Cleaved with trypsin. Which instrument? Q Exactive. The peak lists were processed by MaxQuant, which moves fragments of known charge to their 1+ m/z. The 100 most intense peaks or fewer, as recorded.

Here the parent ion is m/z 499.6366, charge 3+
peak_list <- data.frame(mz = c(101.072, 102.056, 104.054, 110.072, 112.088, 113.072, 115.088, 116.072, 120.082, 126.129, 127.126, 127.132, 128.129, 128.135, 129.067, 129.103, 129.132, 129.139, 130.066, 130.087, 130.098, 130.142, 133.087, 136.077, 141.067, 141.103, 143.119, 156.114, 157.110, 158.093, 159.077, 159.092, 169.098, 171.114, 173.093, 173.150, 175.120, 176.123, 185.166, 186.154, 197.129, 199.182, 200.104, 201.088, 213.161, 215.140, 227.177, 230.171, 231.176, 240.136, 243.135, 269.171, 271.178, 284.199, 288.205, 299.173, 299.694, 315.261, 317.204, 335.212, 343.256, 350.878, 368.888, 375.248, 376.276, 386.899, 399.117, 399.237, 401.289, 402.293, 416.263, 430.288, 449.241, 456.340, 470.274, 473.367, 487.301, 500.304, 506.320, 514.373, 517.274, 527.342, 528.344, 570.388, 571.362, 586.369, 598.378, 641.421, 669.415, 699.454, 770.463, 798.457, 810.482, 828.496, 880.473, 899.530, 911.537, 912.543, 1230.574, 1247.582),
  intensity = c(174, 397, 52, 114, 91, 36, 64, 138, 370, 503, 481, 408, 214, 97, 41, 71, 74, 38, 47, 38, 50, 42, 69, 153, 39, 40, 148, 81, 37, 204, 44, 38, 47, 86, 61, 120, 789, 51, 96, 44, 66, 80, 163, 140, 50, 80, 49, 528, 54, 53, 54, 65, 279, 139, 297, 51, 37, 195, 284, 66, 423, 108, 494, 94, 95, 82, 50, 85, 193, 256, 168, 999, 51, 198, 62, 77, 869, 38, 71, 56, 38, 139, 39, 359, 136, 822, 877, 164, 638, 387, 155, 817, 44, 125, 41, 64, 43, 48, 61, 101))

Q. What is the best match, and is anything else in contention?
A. [+229.1629]-SLPAAELVAQLR
How sure: high
Other contenders: -

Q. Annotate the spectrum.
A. 101.072 = immonium Q; 102.056 = immonium E; 112.088 = immonium R-NH3; 126.129 = reporter ion; 127.126 = reporter ion; 127.132 = reporter ion; 128.129 = reporter ion; 128.135 = reporter ion; 129.132 = reporter ion; 129.139 = reporter ion; 130.142 = reporter ion; 141.103 = internal-PA-CO; 143.119 = internal-VA-CO; 157.110 = y1-H2O; 158.093 = y1-NH3; 169.098 = internal-PA; 171.114 = internal-VA; 173.093 = internal-AE-CO; 175.120 = y1; 176.123 = y1 13C; 185.166 = internal-LV-CO; 200.104 = internal-AQ; 201.088 = internal-AE; 213.161 = internal-LV; 215.140 = internal-EL-CO; 230.171 = intact tag; 231.176 = intact tag 13C; 240.136 = internal-PAA; 243.135 = internal-EL; 271.178 = y2-NH3; 284.199 = internal-LVA; 288.205 = y2; 299.173 = internal-VAQ; 317.204 = b1; 399.237 = y3-NH3; 402.293 = a2; 416.263 = y3; 430.288 = b2; 470.274 = y4-NH3; 487.301 = y4; 527.342 = b3; 528.344 = b3 13C; 570.388 = a4; 586.369 = y5; 598.378 = b4; 641.421 = a5; 669.415 = b5; 699.454 = y6; 770.463 = a6; 798.457 = b6; 810.482 = y7-H2O; 828.496 = y7; 899.530 = y8; 911.537 = b7; 912.543 = b7 13C

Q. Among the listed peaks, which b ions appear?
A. b1, b2, b3, b4, b5, b6 and b7.